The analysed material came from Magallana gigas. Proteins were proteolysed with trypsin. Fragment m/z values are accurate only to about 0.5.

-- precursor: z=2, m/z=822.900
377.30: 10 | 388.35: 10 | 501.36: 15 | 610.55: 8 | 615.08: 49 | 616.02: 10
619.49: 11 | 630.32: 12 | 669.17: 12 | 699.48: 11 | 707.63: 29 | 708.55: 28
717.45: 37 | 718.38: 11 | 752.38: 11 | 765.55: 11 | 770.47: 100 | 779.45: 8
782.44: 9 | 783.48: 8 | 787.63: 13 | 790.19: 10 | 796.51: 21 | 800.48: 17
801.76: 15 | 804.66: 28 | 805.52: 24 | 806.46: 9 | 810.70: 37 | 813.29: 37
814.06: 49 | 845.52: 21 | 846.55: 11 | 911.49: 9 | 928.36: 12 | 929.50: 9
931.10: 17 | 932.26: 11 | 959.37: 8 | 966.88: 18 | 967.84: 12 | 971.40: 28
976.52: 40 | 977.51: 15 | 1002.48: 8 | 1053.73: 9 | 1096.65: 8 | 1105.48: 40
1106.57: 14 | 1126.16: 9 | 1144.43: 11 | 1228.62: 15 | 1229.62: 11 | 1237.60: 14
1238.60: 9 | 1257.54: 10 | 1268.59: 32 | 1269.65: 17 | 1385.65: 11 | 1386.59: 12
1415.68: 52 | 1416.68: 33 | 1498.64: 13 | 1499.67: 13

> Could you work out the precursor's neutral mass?
From (m/z − 1.00728) × 2 we get 1643.785 Da.

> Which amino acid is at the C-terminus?
Residue: lysine (K).

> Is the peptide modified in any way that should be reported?
Modifications to report: none.

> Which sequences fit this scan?
TQFYEMQSELQLK
Estimated confidence: secure

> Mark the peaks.
388.35 y3, 501.36 y4, 630.32 y5, 717.45 y6, 845.52 y7, 976.52 y8, 1105.48 y9, 1268.59 y10, 1415.68 y11, 377.30 b3, 669.17 b5, 800.48 b6, 928.36 b7, 1144.43 b9, 1257.54 b10, 1385.65 b11, 1498.64 b12, 699.48 y11-H2O++ or y6-H2O, 814.06 precursor-H2O++, 718.38 y6 M+1, 846.55 y7 M+1, 977.51 y8 M+1, 1106.57 y9 M+1, 1269.65 y10 M+1, 1416.68 y11 M+1, 1499.67 b12 M+1

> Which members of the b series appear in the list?
b3, b5, b6, b7, b9, b10, b11 and b12.

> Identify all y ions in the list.
y3, y4, y5, y6, y7, y8, y9, y10 and y11.

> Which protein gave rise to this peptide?
Mitochondria-eating protein C-terminal domain-containing protein (A0A8W8KMA0), residues 324 to 336.